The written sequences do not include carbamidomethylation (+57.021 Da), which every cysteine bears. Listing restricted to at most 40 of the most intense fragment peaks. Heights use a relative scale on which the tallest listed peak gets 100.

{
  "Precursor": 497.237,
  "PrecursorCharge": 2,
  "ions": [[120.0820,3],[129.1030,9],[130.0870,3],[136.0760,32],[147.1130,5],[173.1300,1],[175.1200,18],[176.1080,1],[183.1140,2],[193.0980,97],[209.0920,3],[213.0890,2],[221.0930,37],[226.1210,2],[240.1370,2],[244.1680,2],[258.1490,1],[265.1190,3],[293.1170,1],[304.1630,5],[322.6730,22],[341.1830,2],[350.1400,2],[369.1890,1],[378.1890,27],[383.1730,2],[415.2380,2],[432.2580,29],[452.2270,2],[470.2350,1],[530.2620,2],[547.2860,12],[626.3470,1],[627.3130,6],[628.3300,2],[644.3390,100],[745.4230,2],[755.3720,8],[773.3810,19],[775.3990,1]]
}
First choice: GYEPDKER 0.99
Modifications: none; Monoisotopic mass: 992.4563 Da; Bonds covered: 6 of 7; Neutral mass: 992.459 Da; Order not fixed by the main ion series: G1-Y2
Annotated peaks: 136.08 Imm-Y | 175.12 y(1) | 193.10 a(2) | 213.09 int. PD | 221.09 b(2) | 265.12 int. YE-28 | 293.12 int. YE | 304.16 y(2) | 322.67 y(5)^2+ | 341.18 int. PDK | 350.14 b(3) | 378.19 y(6)-18^2+ | 432.26 y(3) | 530.26 y(4)-17 | 547.29 y(4) | 627.31 y(5)-17 | 644.34 y(5) | 755.37 y(6)-18 | 773.38 y(6)

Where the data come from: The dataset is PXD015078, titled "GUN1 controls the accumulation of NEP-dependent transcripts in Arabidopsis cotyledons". Organism(s): Arabidopsis thaliana. Sample conditions: strain: Col-0; genotype: wild type; material: seedlings (cotyledons); treatment: none (no lincomycin); time: 6 days after sowing; extract: soluble protein fraction. Proteolysis: trypsin. For these measurements the instrument was Q Exactive.